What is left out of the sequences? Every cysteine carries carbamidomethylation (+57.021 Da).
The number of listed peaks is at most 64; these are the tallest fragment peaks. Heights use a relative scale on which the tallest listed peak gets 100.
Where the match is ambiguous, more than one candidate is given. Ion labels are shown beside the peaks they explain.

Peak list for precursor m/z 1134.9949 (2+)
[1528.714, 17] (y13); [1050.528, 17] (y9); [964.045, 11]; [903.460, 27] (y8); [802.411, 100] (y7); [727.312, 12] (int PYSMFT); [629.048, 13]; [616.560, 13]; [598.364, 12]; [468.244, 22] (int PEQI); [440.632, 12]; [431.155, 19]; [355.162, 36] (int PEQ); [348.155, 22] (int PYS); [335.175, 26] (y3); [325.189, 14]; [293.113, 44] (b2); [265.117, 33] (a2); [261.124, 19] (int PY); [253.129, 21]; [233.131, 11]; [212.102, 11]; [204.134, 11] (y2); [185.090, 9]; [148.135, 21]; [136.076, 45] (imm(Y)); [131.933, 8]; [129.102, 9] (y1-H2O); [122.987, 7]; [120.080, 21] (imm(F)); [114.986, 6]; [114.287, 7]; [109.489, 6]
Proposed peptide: YEEGFDPYSMFTPEQIMGK 90%
PTMs: none; Chemical formula: C103H145N21O33S2; Calculated monoisotopic mass: 2267.9755 Da; Precursor mass error: -0.1 ppm; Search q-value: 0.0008; Precursor neutral mass: 2267.975 Da; Order not fixed by the main ion series: Y1-E2, E3-D6, P7-M10, P13-I16, G18-K19

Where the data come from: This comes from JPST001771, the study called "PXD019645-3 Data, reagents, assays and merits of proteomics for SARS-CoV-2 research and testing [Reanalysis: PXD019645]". Recorded for this sample: material: cells. Protease: trypsin. Analysis was carried out on Orbitrap Fusion Lumos.